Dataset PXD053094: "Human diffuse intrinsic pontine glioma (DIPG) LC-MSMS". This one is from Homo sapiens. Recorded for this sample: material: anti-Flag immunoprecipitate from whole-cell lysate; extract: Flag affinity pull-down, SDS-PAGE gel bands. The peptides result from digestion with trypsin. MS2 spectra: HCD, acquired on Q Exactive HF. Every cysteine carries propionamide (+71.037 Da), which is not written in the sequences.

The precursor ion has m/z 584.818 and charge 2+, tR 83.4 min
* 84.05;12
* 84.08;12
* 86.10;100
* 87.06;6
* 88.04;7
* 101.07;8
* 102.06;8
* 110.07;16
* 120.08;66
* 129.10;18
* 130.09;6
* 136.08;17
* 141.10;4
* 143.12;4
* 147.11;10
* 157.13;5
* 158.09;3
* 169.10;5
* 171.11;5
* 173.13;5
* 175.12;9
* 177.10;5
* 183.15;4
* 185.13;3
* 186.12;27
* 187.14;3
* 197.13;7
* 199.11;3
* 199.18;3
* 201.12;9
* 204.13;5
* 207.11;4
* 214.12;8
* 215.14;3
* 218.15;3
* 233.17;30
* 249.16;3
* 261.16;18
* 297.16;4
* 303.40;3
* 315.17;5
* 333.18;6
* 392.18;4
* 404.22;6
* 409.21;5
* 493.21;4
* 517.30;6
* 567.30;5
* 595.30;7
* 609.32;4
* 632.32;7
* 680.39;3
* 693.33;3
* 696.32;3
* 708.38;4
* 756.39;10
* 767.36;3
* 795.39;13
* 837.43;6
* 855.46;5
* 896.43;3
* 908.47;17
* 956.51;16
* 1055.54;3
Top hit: LFLYDIAEGK
Confidence: high, 99%
Chemical formula: C56H85N11O16
Cleavages seen: 9 of 9
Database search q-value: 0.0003
Source protein: Serine/threonine-protein kinase MRCK alpha (CDC42BPA, Q5VT25)
Observed mass: 1167.621 Da
Fragment annotation: 84.05 [imm E-H2O]; 84.08 [imm K-NH3]; 86.10 [imm L/I]; 88.04 [imm D]; 102.06 [imm E]; 120.08 [imm F]; 129.10 [y1-H2O]; 130.09 [y1-NH3]; 136.08 [imm Y]; 147.11 [y1]; 157.13 [int. IA-CO]; 185.13 [int. IA]; 186.12 [y2-H2O]; 204.13 [y2]; 233.17 [a2]; 261.16 [b2]; 315.17 [y3-H2O]; 333.18 [y3]; 392.18 [int. LYD]; 404.22 [y4]; 517.30 [y5]; 632.32 [y6]; 795.39 [y7]; 908.47 [y8]; 1055.54 [y9]